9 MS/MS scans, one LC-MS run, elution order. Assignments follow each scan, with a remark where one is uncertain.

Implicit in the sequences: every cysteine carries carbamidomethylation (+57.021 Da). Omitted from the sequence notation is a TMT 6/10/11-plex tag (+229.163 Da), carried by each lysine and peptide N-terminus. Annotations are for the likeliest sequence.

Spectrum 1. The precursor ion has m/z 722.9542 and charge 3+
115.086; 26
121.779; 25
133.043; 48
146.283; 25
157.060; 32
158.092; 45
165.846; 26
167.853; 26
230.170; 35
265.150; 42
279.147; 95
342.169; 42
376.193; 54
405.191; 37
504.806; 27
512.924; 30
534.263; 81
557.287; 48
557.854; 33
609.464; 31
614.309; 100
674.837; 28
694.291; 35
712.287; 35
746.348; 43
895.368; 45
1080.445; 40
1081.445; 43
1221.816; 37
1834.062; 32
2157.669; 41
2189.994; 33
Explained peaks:
y4+: 376.193
y6+ +GT: 534.263
y7+ +C: 694.291
y9+ +SN: 895.368
y12+ +GGA: 1080.445
b6+: 712.287
y1-NH3+: 158.092
b5-H3PO4+: 557.287
b6-H3PO4+: 614.309
immonium C(cam): 133.043
intact tag: 230.170
y12+ isotope: 1081.445
Sequences that fit:
- SGGS(+79.97)GGCSGAGGASNCGTGSGR (more likely than not, 65%)
- S(+79.97)GGSGGCSGAGGASNCGTGSGR (less likely, 25%)
Same sequence; the site is what is uncertain.
Source protein: Signal peptidase complex subunit 2 (SPCS2, Q15005)
Protein positions: 11-32

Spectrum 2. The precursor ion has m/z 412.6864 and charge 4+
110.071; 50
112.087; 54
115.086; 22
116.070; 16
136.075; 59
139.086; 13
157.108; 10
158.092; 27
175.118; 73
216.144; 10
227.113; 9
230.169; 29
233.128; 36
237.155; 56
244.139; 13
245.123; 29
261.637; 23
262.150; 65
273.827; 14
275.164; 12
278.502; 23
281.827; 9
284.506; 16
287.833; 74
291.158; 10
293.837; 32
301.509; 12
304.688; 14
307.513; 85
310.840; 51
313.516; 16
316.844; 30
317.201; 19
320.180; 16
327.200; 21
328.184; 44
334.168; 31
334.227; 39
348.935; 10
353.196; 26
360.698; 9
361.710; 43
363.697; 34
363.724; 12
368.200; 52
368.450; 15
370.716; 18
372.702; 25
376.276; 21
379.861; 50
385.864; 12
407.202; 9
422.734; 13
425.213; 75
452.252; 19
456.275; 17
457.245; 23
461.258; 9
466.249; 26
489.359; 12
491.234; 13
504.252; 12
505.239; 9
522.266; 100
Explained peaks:
y1+ +R: 175.118
y2+ +S: 262.150
y3+ +Y: 425.213
y4+ +P: 522.266
y4++: 261.637
b1+ +S: 317.201
b2++ +R: 237.155
y1-H2O+: 157.108
y1-NH3+: 158.092
y2-H2O+: 244.139
y2-NH3+: 245.123
y3-H2O+: 407.202
y4-H2O+: 504.252
y4-NH3+: 505.239
b2-NH3+: 456.275
b4-H3PO4++: 353.196
immonium R-NH3: 112.087
immonium Y: 136.075
intact tag: 230.169
Sequences that fit:
- SRYS(+79.97)RS(+79.97)PYSR (more likely than not, 70%)
- SRY(+79.97)SRS(+79.97)PYSR (less likely, 25%)
Same sequence; the site is what is uncertain.
Source protein: Serine/arginine-rich splicing factor 8 (SRSF8, Q9BRL6)

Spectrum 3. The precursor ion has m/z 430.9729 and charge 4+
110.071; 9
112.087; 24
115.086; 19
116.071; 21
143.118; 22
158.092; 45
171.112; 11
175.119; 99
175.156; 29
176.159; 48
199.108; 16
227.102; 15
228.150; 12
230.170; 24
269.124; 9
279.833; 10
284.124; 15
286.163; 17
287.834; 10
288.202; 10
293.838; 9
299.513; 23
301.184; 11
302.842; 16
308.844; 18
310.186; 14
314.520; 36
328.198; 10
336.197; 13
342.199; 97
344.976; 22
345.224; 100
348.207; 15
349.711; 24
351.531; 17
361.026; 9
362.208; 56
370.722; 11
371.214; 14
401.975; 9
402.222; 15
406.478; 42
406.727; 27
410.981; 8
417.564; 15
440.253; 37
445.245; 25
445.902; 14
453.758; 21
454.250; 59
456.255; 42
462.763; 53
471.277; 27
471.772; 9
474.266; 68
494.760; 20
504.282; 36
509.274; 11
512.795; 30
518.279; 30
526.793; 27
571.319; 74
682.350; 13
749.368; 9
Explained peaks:
y1+ +R: 175.119
y2+ +L: 288.202
y3+ +G: 345.224
y4+ +E: 474.266
y5+ +P: 571.319
y5++: 286.163
y1-NH3+: 158.092
y3-NH3+: 328.198
y4-H2O+: 456.255
y6-NH3+: 682.350
b2-H3PO4++: 228.150
b4-H3PO4++: 370.722
b6-H3PO4++: 462.763
b7-H3PO4++: 526.793
prec-H3PO4++++: 406.478
internal PEG: 284.124
immonium R-NH3: 112.087
intact tag: 230.170
prec-H3PO4++++ isotope: 406.727
Sequences that fit:
- S(+79.97)RERPSQPEGLR (almost certain, 98%)
Source protein: Eukaryotic translation initiation factor 4 gamma 1 (EIF4G1, Q04637)
Protein positions: 1194-1205

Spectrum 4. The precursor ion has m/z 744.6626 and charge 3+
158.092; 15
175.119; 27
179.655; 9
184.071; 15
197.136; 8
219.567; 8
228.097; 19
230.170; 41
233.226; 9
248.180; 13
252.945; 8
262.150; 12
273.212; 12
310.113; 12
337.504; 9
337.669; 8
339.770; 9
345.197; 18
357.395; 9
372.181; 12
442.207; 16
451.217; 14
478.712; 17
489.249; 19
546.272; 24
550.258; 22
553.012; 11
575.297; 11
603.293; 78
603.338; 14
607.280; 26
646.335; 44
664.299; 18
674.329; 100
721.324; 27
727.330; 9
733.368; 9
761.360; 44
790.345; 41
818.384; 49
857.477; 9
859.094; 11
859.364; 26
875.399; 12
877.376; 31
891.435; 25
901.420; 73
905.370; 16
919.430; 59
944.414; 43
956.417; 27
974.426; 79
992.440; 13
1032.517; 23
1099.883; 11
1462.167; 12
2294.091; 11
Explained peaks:
y1+ +R: 175.119
y2+ +S: 262.150
y5+ +SSN: 550.258
y6+ +G: 607.280
y7+ +G: 664.299
y8+ +G: 721.324
b1+ +D: 345.197
b3+ +GS: 489.249
b4+ +G: 546.272
b5+ +G: 603.293
b6+ +A: 674.329
b7+ +S: 761.360
b8+ +G: 818.384
b9+ +T: 919.430
b10+ +L: 1032.517
y1-NH3+: 158.092
y9-H3PO4+: 790.345
y10-H3PO4+: 877.376
y11-H3PO4+: 974.426
b9-H2O+: 901.420
a5+: 575.297
a6+: 646.335
a7+: 733.368
a9+: 891.435
intact tag: 230.170
Sequences that fit:
- DGSGGASGTLQPSS(+79.97)GGGSSNSR (highly likely, 85%)
- DGSGGASGTLQPS(+79.97)SGGGSSNSR (less likely, 10%)
Same sequence; the site is what is uncertain.
Source protein: Cyclin-dependent kinase 12 (CDK12, Q9NYV4)
Protein positions: 12-33

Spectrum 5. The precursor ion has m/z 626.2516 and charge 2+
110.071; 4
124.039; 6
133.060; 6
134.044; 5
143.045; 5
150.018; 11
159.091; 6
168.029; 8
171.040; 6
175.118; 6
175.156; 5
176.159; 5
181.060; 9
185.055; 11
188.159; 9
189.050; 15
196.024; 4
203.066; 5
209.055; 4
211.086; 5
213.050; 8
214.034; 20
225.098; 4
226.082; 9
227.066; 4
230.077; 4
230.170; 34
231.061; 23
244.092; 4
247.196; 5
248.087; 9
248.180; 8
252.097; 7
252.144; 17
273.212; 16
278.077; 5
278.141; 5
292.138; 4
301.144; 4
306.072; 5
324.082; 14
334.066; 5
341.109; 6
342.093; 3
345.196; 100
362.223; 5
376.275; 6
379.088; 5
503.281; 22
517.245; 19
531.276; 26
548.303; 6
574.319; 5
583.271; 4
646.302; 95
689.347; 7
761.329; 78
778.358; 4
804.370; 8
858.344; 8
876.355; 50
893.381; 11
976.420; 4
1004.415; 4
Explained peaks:
y1+ +D: 134.044
y2+ +N: 248.087
b1+ +D: 345.196
b2+ +W: 531.276
b3+ +D: 646.302
b4+ +D: 761.329
b5+ +D: 876.355
b6+ +Q: 1004.415
y2-H2O+: 230.077
y2-NH3+: 231.061
b5-H2O+: 858.344
a2+: 503.281
a6+: 976.420
internal DQ: 244.092
immonium W: 159.091
intact tag: 230.170
Sequences that fit:
- DWDDDQND (almost certain, 99%)
Source protein: T-complex protein 1 subunit theta (CCT8, P50990)
Protein positions: 541-548

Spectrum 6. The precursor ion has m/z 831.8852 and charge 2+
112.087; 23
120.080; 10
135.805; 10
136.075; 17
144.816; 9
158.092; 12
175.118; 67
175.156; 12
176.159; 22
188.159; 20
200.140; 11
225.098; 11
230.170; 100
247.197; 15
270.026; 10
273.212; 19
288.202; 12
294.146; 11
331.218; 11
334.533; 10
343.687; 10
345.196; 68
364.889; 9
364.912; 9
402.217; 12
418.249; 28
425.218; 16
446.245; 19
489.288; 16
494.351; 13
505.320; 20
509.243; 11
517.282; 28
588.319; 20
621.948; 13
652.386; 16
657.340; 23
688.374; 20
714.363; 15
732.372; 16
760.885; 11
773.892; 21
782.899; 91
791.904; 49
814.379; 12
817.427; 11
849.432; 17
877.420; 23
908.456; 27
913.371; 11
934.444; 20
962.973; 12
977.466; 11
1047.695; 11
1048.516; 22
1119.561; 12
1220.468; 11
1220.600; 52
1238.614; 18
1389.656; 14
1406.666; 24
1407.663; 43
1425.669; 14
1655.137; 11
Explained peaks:
y1+ +R: 175.118
y2+ +I: 288.202
y6+: 688.374
y8+ +GY: 908.456
b1+ +D: 345.196
b2+ +T: 446.245
b3+ +A: 517.282
b4+ +A: 588.319
y1-NH3+: 158.092
y10-H3PO4+: 1048.516
y11-H3PO4+: 1119.561
y12-H3PO4+: 1220.600
b5-H3PO4+: 657.340
b6-H3PO4+: 714.363
b7-H3PO4+: 877.420
b8-H3PO4+: 934.444
a2+: 418.249
a3+: 489.288
prec-H3PO4++: 782.899
immonium R-NH3: 112.087
immonium Y: 136.075
intact tag: 230.170
Sequences that fit:
- DTAAS(+79.97)GYGTQNIR (almost certain, 99%)
Source protein: Nitric oxide synthase-interacting protein (NOSIP, Q9Y314)
Protein positions: 22-34

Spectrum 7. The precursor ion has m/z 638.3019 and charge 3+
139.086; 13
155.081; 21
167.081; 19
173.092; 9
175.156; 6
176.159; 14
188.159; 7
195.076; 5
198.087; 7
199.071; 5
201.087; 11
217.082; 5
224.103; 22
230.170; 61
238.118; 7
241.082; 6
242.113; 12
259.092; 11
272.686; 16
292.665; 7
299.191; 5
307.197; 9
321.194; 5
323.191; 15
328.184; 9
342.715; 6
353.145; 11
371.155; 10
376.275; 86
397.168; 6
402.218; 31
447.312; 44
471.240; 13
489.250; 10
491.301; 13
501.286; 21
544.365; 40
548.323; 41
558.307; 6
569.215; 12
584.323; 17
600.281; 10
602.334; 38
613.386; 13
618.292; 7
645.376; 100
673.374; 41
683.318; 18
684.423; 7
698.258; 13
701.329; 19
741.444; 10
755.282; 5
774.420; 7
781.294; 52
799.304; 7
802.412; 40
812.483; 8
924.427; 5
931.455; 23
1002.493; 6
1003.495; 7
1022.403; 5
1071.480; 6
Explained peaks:
y1+ +K: 376.275
y2+ +D: 491.301
y3+ +G: 548.323
y4+ +P: 645.376
y4++: 323.191
b1+ +S(+79.97): 397.168
b3+ +GD: 569.215
b4+ +E: 698.258
b5+ +T: 799.304
b3-H3PO4+: 471.240
b4-H3PO4+: 600.281
b5-H3PO4+: 701.329
b5-H2O+: 781.294
b8-H2O+: 1022.403
b9-H3PO4+: 1071.480
internal PGS-H2O: 224.103
internal PGS: 242.113
internal PGSE: 371.155
intact tag: 230.170
Sequences that fit:
- S(+79.97)GDETPGSEVPGDK (almost certain, 99%)
Source protein: Heterogeneous nuclear ribonucleoprotein U-like protein 2 (HNRNPUL2, Q1KMD3)
Protein positions: 161-174

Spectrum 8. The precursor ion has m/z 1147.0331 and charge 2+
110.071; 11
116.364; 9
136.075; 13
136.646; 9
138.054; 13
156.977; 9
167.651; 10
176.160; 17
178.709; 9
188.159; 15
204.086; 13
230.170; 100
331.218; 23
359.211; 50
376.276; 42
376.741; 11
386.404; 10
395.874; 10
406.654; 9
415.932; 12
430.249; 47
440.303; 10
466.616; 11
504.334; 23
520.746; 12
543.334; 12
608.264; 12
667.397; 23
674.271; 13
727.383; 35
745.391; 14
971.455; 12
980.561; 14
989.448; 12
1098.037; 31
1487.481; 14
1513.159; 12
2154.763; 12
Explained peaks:
y1+ +K: 376.276
y2+ +Q: 504.334
y3+ +Y: 667.397
y6+ +EAL: 980.561
b1+ +E: 359.211
b2+ +A: 430.249
b3+ +I: 543.334
b5-H3PO4+: 727.383
b7-H3PO4+: 971.455
a1+: 331.218
prec-H3PO4++: 1098.037
immonium Y: 136.075
intact tag: 230.170
Sequences that fit:
- EAIS(+79.97)DEDEDEALYQK (almost certain, 99%)
Source protein: Transport and Golgi organization protein 6 homolog (TANGO6, Q9C0B7)
Protein positions: 553-567

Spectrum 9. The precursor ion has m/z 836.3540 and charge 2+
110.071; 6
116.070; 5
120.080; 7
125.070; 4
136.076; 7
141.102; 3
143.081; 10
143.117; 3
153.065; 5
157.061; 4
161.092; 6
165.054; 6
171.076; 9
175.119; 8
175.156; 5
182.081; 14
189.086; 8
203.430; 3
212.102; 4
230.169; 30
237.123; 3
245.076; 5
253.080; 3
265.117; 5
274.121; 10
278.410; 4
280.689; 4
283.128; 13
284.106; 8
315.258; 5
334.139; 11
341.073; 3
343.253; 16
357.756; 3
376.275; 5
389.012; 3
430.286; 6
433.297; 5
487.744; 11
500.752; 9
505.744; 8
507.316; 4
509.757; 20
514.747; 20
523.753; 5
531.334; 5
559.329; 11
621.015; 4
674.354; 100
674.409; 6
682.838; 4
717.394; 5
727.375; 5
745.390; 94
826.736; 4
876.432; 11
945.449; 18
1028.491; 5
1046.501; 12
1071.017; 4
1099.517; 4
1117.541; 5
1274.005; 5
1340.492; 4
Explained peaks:
y1+ +Y: 182.081
y2+ +T: 283.128
b1+ +I: 343.253
b2+ +S: 430.286
b3+ +E: 559.329
b4+ +D: 674.354
b5+ +A: 745.390
b6+ +M: 876.432
y2-H2O+: 265.117
b5-H2O+: 727.375
b7-H3PO4+: 945.449
b8-H3PO4+: 1046.501
b9-H3PO4+: 1117.541
a1+: 315.258
a3+: 531.334
a5+: 717.394
internal ST-CO: 161.092
internal ST-H2O: 171.076
internal ST: 189.086
internal ED: 245.076
immonium Y: 136.076
intact tag: 230.169
Sequences that fit:
- ISEDAMS(+79.97)TASSTY (highly likely, 85%)
- ISEDAMST(+79.97)ASSTY (less likely, 10%)
Same sequence; the site is what is uncertain.
Source protein: Serine/threonine-protein phosphatase 4 regulatory subunit 1 (PPP4R1, Q8TF05)
Protein positions: 938-950

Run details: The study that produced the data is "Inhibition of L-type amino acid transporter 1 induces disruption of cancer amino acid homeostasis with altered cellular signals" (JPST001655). Sampled organism(s): Homo sapiens. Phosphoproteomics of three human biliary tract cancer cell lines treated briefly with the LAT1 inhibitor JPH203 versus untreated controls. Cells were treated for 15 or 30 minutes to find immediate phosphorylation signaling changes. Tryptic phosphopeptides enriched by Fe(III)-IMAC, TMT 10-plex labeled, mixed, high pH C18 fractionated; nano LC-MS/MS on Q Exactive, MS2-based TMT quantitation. The sample: material: biliary tract cancer cells; strain: KKU-100; time: 30 min; extract: Fe(III)-IMAC phosphopeptide enrichment. The digestion used trypsin. Data acquired on Q Exactive.